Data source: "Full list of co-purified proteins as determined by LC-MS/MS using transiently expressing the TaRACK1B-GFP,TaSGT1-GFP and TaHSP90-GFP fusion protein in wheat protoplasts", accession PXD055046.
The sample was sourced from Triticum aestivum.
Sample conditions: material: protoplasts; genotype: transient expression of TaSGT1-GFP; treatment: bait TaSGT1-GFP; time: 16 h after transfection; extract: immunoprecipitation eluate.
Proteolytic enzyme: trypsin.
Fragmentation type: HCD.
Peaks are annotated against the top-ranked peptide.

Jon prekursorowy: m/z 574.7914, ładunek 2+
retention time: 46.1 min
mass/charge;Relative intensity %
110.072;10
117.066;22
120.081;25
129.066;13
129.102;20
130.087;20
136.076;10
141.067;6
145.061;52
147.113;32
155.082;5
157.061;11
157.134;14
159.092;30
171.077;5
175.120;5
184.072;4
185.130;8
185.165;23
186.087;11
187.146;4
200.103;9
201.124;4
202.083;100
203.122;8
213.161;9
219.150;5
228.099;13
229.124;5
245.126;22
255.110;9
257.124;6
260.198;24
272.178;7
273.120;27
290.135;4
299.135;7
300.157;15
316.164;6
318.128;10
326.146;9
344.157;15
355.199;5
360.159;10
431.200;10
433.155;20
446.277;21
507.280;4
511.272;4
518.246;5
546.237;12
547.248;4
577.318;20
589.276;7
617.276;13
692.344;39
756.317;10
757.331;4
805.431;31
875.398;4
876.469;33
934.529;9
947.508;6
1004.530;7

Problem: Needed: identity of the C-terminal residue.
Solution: K (lysine).

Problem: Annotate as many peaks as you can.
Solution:
147.113  y1+ +K
260.198  y2+ +I
446.277  y3+ +W
577.318  y4+ +M
692.344  y5+ +D
805.431  y6+ +I
876.469  y7+ +A
947.508  y8+ +A
1004.530  y9+ +G
145.061  b2+ +SG
202.083  b3+ +G
273.120  b4+ +A
344.157  b5+ +A
129.102  y1-H2O+
130.087  y1-NH3+
184.072  b3-H2O+
255.110  b4-H2O+
326.146  b5-H2O+
117.066  a2+
245.126  a4+
316.164  a5+
129.066  int. GA
157.134  int. AI-CO
185.130  int. AI
186.087  int. GGA
200.103  int. GAA
257.124  int. GGAA
290.135  int. MW-CO
300.157  int. AID
318.128  int. MW
360.159  int. IDM
431.200  int. AIDM
433.155  int. DMW
546.237  int. IDMW
159.092  imm W

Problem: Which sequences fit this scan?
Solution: SGGAAIDMWIK - 99%

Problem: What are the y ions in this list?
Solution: y1, y2, y3, y4, y5, y6, y7, y8 and y9.